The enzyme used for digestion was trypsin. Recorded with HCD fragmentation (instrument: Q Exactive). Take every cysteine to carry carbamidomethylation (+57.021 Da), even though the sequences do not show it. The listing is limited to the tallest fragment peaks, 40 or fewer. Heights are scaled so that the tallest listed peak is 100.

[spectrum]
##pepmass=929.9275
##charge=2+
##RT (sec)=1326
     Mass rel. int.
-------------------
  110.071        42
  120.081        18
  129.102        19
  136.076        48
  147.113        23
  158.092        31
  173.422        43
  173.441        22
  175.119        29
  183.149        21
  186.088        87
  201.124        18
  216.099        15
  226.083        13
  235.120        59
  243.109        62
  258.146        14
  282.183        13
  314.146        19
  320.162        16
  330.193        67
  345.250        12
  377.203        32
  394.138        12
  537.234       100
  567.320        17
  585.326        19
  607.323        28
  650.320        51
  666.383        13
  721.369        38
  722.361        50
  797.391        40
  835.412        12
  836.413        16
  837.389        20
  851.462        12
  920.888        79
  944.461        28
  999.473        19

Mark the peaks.
  120.081 Imm-F
  129.102 y1-H2O
  147.113 y1
  158.092 a2
  186.088 b2
  216.099 NT internal
  226.083 b3-NH3
  243.109 b3
  258.146 y2-H2O
  314.146 b4
  377.203 y3
  537.234 y4
  650.320 y5
  797.391 y6
  837.389 y15 2+
  944.461 y7

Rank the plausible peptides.
  NAGANTNGSQFFICTEK, 99%

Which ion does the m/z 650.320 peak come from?
m/z 650.320 is identified as y5, representing the last 5 residues (ICTEK), charge 1+.

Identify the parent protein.
Peptidyl-prolyl cis-trans isomerase CYP19-1 (CYP19-1, Q38900), residues 110 to 126.

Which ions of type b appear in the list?
b2, b3 and b4.

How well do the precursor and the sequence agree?
The calculated m/z equals 929.9231; accordingly, the error equals +4.8 ppm.